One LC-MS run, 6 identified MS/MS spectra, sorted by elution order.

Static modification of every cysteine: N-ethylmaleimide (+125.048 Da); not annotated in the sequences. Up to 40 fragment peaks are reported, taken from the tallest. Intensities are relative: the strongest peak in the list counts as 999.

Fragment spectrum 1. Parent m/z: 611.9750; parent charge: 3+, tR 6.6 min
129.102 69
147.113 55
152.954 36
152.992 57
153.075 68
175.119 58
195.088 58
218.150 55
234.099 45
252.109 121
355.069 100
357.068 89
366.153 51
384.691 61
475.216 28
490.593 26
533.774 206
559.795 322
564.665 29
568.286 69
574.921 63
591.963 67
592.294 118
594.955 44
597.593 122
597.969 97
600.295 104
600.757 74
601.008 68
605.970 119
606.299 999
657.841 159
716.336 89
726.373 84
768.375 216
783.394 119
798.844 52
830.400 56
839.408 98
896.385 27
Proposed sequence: GGHNHGRPPRPPGNGGGGR (strong, 90%)
PTMs: none
Calculated monoisotopic mass: 1832.9003 Da
Bonds covered: 5 of 18
Fragment annotation: y1 = 175.12; internal GH = 195.09; b3-H2O = 234.10; b3 = 252.11; b4 = 366.15; y9++ = 384.69; b10++ = 533.77; y12++ = 559.80; parent-H2O+++ = 605.97; parent-NH3+++ = 606.30; y14-NH3++ = 657.84; b7 = 716.34; y15-NH3++ = 726.37; y9 = 768.38; y16-NH3++ = 783.39; b18++ = 830.40

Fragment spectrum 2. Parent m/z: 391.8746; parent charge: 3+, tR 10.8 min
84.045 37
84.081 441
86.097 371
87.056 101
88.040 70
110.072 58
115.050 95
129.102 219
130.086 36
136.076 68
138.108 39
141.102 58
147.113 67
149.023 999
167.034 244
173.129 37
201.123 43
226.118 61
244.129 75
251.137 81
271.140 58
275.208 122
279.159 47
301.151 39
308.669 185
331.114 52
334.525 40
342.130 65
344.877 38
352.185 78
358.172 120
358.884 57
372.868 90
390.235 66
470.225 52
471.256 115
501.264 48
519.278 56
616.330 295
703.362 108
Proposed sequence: DK[GG]ISPEDKK (very strong, 99%)
PTMs: a diglycine remnant of ubiquitin on K2
Calculated monoisotopic mass: 1172.6037 Da
Bonds covered: 7 of 8
Fragment annotation: immonium E-H2O = 84.05; immonium K-NH3 = 84.08; immonium L/I = 86.10; a1 = 88.04; y1-H2O = 129.10; y1-NH3 = 130.09; y2++ = 138.11; y1 = 147.11; y4-H2O++ = 251.14; y2 = 275.21; y5++ = 308.67; internal PED = 342.13; y6++ = 352.19; b2 = 358.17; y3 = 390.24; internal PEDK = 470.23; b3 = 471.26; y4-H2O = 501.26; y4 = 519.28; y5 = 616.33; y6 = 703.36

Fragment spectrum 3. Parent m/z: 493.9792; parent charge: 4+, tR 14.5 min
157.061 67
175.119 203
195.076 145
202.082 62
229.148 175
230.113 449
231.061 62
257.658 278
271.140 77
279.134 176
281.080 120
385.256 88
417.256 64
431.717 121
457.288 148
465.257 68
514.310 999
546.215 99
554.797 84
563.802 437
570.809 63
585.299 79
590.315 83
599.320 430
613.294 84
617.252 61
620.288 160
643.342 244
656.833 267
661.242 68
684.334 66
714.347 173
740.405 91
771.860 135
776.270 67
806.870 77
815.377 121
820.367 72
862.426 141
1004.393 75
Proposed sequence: TQNSDDDATREPEPK[GG]R (very strong, 99%)
PTMs: a diglycine remnant of ubiquitin on K15
Calculated monoisotopic mass: 1971.8882 Da
Bonds covered: 11 of 15
Fragment annotation: y1 = 175.12; internal NS = 202.08; b2 = 230.11; internal DD = 231.06; y3++ = 257.66; y2 = 417.26; y3 = 514.31; b5 = 546.22; y8-H2O++ = 554.80; y8++ = 563.80; y9-H2O++ = 590.32; y9++ = 599.32; b11++ = 617.25; y10++ = 656.83; b6 = 661.24; y11++ = 714.35; y5 = 740.41; y12++ = 771.86; b7 = 776.27; y13-NH3++ = 806.87; y13++ = 815.38

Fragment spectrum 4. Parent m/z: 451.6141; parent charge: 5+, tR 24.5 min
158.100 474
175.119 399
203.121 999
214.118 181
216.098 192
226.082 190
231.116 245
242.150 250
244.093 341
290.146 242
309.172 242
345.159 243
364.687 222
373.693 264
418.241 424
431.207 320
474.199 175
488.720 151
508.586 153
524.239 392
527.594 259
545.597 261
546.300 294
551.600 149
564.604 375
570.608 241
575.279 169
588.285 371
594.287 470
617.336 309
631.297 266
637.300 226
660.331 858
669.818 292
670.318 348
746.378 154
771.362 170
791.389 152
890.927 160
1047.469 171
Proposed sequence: MVNEAEK[GG]YKADDEAQKDR (very strong, 98%)
PTMs: a diglycine remnant of ubiquitin on K7
Calculated monoisotopic mass: 2253.0332 Da
Bonds covered: 16 of 17
Fragment annotation: y1 = 175.12; a2 = 203.12; internal VN = 214.12; internal NE-CO = 216.10; internal NE-H2O = 226.08; b2 = 231.12; internal NE = 244.09; y2 = 290.15; y5++ = 309.17; b3 = 345.16; y6-H2O++ = 364.69; y6++ = 373.69; y3 = 418.24; y7++ = 431.21; b4 = 474.20; y8++ = 488.72; y9++ = 524.24; y12+++ = 527.59; y4 = 546.30; y13+++ = 570.61; y10++ = 588.29; y14+++ = 594.29; y5 = 617.34; b10-NH3++ = 631.30; y15+++ = 637.30; y11++ = 669.82; y11++ isotope = 670.32; y6 = 746.38; y14++ = 890.93; y9 = 1047.47

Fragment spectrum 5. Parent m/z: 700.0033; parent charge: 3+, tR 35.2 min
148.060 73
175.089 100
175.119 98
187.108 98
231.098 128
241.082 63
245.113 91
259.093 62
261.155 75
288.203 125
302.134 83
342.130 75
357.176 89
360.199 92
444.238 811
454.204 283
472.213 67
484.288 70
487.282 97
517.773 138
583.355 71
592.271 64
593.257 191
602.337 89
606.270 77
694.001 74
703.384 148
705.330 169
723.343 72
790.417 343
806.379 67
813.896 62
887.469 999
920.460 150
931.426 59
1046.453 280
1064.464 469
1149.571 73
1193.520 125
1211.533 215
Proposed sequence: EEGRPPGPEDFPSTK[GG]QGR (very strong, 99%)
PTMs: a diglycine remnant of ubiquitin on K15
Calculated monoisotopic mass: 2096.9875 Da
Bonds covered: 11 of 17
Fragment annotation: y1 = 175.12; a2 = 231.10; b2-H2O = 241.08; b2 = 259.09; internal PED = 342.13; y3 = 360.20; y7++ = 444.24; b4-H2O = 454.20; b4 = 472.21; y8++ = 517.77; internal PPGPED = 593.26; y4 = 602.34; b11++ = 606.27; parent-H2O+++ = 694.00; y5 = 703.38; b7-H2O = 705.33; b7 = 723.34; y6 = 790.42; y14++ = 813.90; y7 = 887.47; y16++ = 920.46; b9-H2O = 931.43; b10-H2O = 1046.45; b10 = 1064.46; y9 = 1149.57; b11-H2O = 1193.52; b11 = 1211.53

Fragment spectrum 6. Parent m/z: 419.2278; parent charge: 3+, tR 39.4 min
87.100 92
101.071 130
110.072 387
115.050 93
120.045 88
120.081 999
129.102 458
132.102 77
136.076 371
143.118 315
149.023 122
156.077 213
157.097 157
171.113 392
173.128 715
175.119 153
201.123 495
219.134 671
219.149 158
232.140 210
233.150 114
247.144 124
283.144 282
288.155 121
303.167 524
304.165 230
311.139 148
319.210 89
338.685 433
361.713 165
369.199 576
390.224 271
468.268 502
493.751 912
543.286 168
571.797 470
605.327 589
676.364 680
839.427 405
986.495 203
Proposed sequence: LGVFYAHVHGR (very strong, 99%)
PTMs: none
Calculated monoisotopic mass: 1254.6622 Da
Bonds covered: 10 of 10
Fragment annotation: immonium H = 110.07; immonium F = 120.08; internal GV-CO = 129.10; immonium Y = 136.08; a2 = 143.12; internal GV = 157.10; b2 = 171.11; y1 = 175.12; internal VF-CO = 219.15; y2 = 232.14; internal VF = 247.14; internal FY-CO = 283.14; y5++ = 303.17; internal GVF = 304.17; internal FY = 311.14; y6++ = 338.69; y3 = 369.20; y4 = 468.27; y8++ = 493.75; y9++ = 543.29; y10++ = 571.80; y5 = 605.33; y6 = 676.36; y7 = 839.43; y8 = 986.50

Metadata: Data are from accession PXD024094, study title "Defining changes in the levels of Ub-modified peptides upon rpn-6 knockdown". The biological source of the sample is Caenorhabditis elegans. Worms lysed in urea, trypsin digested, diGly (K-ε-GG) antibody enrichment of Ub-peptides, C18 StageTip cleanup, label-free LC-MS/MS on Q Exactive Plus. Sample conditions: material: whole worms; genotype: wild type; time: day 5 of adulthood; extract: diGly (K-ε-GG) peptide enrichment; treatment: vector RNAi (control). Proteins were proteolysed with trypsin. Fragmentation was carried out by HCD.